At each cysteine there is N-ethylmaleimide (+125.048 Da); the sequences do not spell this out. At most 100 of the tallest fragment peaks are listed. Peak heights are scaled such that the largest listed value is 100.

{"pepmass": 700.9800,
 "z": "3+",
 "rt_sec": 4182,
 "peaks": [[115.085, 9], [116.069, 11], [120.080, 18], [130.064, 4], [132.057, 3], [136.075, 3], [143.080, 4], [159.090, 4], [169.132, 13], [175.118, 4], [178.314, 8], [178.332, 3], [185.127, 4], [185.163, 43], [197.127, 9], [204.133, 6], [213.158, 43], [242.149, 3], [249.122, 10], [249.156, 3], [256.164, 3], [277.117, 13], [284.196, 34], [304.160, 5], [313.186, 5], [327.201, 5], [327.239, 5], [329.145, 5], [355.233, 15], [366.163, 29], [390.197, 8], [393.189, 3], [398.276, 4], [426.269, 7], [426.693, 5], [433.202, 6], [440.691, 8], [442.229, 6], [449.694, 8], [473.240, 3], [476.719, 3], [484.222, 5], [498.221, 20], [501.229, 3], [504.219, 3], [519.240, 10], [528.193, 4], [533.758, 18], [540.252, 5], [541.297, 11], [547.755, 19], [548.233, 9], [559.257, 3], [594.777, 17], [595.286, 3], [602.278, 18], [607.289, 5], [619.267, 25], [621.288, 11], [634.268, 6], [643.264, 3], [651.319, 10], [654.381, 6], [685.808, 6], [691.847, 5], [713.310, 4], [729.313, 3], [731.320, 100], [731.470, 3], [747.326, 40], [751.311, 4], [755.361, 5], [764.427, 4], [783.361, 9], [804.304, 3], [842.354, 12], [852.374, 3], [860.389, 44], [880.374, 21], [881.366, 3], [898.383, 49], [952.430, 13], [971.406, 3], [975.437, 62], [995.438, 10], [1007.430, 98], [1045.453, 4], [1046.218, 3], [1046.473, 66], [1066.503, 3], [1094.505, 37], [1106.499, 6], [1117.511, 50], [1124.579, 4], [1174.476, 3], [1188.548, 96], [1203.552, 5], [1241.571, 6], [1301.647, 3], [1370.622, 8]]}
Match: GPTHFGWDPVFEPDEGEGK, probability 99%
PTMs: none
Formula: C96H129N23O31
Theoretical neutral mass: 2099.9225 Da
Precursor error: -2.1 ppm
Intensity explained: 41%
Bonds covered: 12 of 18
Organism: Rhodotorula toruloides
Fragment ions:
immonium F: 120.080
immonium W: 159.090
y2: 204.133
y7^2: 366.163
y4: 390.197
b4: 393.189
b8-18^2: 440.691
b8^2: 449.694
int. PVFE: 473.240
b9^2: 498.221
y5-18: 501.229
y9^2: 504.219
y5: 519.240
int. PDEGE: 528.193
b5: 540.252
b10^2: 547.755
y11^2: 602.278
b11^2: 621.288
y6: 634.268
b12^2: 685.808
y7-18: 713.310
y7: 731.320
a7: 755.361
b7: 783.361
y8-18: 842.354
b8-18: 880.374
b8: 898.383
b9: 995.438
y9: 1007.430
a10: 1066.503
b10: 1094.505
y10: 1106.499
y11: 1203.552
b11: 1241.571
b12: 1370.622

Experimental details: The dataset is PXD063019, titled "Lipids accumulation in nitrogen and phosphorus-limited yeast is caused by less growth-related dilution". Species listed for the study: Yarrowia lipolytica and Rhodotorula toruloides. The sample: strain: IFO0880; material: cells; method: label-free data-dependent acquisition, Orbitrap Fusion Lumos. Digestion of the proteins employed trypsin. Ion dissociation was performed by HCD.